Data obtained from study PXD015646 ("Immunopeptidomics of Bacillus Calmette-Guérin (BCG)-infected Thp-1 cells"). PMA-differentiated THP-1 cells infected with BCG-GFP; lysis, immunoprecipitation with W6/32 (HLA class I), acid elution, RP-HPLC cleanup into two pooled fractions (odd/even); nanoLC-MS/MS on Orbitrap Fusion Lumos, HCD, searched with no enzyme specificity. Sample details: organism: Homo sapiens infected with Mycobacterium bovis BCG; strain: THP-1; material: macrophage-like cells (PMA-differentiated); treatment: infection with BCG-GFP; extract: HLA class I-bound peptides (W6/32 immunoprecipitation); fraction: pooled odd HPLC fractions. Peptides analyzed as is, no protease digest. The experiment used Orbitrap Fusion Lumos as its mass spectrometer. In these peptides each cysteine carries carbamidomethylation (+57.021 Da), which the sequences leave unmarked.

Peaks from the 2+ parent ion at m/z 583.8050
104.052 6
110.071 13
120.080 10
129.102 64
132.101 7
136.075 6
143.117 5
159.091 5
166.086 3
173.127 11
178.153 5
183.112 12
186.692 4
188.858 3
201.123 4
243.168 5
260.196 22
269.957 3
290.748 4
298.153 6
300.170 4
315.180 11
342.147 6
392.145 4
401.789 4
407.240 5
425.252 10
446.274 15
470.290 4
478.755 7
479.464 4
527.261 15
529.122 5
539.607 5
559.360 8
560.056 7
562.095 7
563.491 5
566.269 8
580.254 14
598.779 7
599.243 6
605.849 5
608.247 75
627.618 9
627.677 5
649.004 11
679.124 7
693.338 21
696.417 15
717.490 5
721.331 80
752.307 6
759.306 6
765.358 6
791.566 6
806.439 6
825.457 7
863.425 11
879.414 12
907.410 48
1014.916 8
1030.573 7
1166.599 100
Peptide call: (-17.03)-QVMEHIWKL
ID confidence: very strong, 99%
Also possible: none in contention
Modifications: cyclisation to pyroglutamate on the N-terminus
Mass error: +0.0 ppm
Explained intensity: 61%
Backbone bonds with an ion: 7 of 8
From protein: Nuclear receptor subfamily 2 group C member 2 (NR2C2, P49116)
Annotated peaks: 132.101 -> y1 | 260.196 -> y2 | 446.274 -> y3 | 559.360 -> y4 | 696.417 -> y5 | 825.457 -> y6 | 478.755 -> y7 2+ | 342.147 -> b3 | 608.247 -> b5 | 721.331 -> b6 | 907.410 -> b7 | 243.168 -> y2-NH3 | 183.112 -> a2 | 580.254 -> a5 | 693.338 -> a6 | 879.414 -> a7 | 1166.599 -> precursor | 300.170 -> int(IW) | 315.180 -> int(WK) | 566.269 -> int(EHIW) | 104.052 -> immonium M | 110.071 -> immonium H | 159.091 -> immonium W